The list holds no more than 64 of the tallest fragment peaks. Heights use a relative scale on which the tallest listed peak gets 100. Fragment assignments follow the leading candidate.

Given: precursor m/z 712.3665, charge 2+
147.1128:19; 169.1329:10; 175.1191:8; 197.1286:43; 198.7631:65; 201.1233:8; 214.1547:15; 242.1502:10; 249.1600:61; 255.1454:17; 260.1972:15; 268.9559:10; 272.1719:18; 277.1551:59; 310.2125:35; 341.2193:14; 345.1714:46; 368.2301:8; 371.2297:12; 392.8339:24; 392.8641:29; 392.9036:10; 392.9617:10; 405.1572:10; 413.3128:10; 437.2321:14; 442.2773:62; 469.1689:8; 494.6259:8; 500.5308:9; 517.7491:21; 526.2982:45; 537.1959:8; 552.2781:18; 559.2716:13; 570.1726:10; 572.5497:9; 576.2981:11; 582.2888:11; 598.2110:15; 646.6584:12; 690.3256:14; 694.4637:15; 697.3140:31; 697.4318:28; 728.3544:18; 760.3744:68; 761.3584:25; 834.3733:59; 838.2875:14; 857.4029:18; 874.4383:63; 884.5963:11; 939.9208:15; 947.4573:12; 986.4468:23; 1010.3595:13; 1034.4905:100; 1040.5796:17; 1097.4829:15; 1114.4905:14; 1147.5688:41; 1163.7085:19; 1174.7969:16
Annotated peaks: {"y9": 1034.4905, "a2": 249.1600, "y7": 834.3733, "b2": 277.1551, "y10": 1147.5688, "y6": 697.3140, "y9(2+)": 517.7491, "y1": 147.1128, "y8": 947.4573, "y5": 582.2888}
Rank 1: IYISLHDGSQYK (high)
Modifications: none
Precursor mass error: +2.9 ppm
Backbone bonds with an ion: 7 of 11
Protein: Trypsin (FUT82_10710, A0A0B7GW20)
Measured neutral mass: 1422.718 Da
Residues whose order the peaks leave open: I1-Y2, G8-Y11

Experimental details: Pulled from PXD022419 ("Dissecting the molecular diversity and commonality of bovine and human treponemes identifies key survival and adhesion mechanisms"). The sample: organism: Treponema phagedenis; material: cell pellet. Peptides were produced with trypsin as the protease. Acquisition instrument: Q Exactive.